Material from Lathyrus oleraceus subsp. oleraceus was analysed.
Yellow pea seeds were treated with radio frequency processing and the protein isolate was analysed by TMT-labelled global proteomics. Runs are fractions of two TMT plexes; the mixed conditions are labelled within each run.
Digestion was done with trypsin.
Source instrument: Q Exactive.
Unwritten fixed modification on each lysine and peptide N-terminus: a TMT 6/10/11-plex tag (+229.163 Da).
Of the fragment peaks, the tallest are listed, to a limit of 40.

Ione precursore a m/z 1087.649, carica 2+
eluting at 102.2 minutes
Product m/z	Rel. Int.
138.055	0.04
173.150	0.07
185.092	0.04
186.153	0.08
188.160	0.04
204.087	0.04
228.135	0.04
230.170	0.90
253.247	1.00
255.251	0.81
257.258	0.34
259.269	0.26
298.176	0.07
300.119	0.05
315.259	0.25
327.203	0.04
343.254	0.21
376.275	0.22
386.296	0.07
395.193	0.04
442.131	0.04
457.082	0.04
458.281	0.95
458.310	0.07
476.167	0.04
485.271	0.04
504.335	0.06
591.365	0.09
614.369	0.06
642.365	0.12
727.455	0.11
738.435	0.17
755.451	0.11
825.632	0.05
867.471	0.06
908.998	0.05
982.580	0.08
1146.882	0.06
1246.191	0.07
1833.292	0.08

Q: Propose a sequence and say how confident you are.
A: IDPSILGGLVLEFSQK
Probability correct: 0.99
Alternatives: nothing close

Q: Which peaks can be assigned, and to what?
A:
int LGG 228.135
cleaved tag 230.170
int PSI 298.176
int DPS 300.119
a1 315.259
int GGLV 327.203
b1 343.254
y1 376.275
b2 458.281
y2 504.335
y3 591.365
a4 614.369
b4 642.365
a5 727.455
y4 738.435
b5 755.451
y5 867.471
b8 982.580

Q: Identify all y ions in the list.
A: y1, y2, y3, y4 and y5.

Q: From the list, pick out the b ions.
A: b1, b2, b4, b5 and b8.

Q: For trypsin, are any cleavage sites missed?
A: None were missed.

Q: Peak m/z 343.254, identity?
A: The annotation at m/z 343.254 is b1, which stands for the first residue (I), charge 1+.